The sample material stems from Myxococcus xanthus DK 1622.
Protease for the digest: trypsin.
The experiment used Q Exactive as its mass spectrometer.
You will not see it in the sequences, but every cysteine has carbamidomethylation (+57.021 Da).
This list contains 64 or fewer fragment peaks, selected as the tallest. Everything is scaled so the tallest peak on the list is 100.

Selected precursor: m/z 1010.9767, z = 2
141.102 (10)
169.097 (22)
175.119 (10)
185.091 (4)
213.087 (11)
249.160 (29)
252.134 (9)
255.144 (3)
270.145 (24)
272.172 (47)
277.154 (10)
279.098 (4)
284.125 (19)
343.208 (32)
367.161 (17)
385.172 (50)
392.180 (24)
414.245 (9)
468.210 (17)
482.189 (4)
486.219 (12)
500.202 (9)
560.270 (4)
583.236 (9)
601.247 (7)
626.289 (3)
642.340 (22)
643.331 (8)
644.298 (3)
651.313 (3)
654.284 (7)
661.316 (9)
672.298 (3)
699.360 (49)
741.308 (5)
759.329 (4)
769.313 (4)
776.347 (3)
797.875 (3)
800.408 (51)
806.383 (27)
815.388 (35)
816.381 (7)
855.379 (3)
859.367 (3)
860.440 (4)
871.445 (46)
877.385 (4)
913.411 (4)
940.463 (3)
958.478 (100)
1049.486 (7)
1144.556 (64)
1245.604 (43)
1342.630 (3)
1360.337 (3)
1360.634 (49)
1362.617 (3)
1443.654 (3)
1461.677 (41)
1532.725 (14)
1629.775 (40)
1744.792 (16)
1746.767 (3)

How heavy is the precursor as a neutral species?
2019.939 Da. Working: subtract the proton mass 1.00728 from the m/z, then multiply by 2.

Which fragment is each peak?
* 958.478 = y10
* 1144.556 = y11
* 800.408 = y8
* 385.172 = internal DPAT
* 1360.634 = y13
* 699.360 = y7
* 272.172 = y2
* 871.445 = y9
* 1245.604 = y12
* 1461.677 = y14
* 1629.775 = y16
* 815.388 = y16++
* 343.208 = y3
* 249.160 = a2
* 806.383 = y16-H2O++
* 270.145 = internal PAT
* 392.180 = b3
* 169.097 = internal PA
* 642.340 = y6
* 284.125 = internal DPA
* 1744.792 = y17
* 1532.725 = y15
* 486.219 = internal PATDT
* 213.087 = internal DP
* 175.119 = y1
* 277.154 = b2
* 141.102 = internal PA-CO
* 414.245 = y4
* 661.316 = b6
* 252.134 = internal PAT-H2O
* 185.091 = internal DP-CO
* 279.098 = internal YD
* 560.270 = b5
* 877.385 = b8
* 672.298 = internal PATDTW
* 255.144 = y2-NH3
* 1342.630 = y13-H2O
* 940.463 = y10-H2O
* 776.347 = b7

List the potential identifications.
IYDPATDTWSATGPMAAPR [99%]

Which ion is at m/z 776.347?
The m/z 776.347 peak is b7, meaning the first 7 residues (IYDPATD), charge 1+.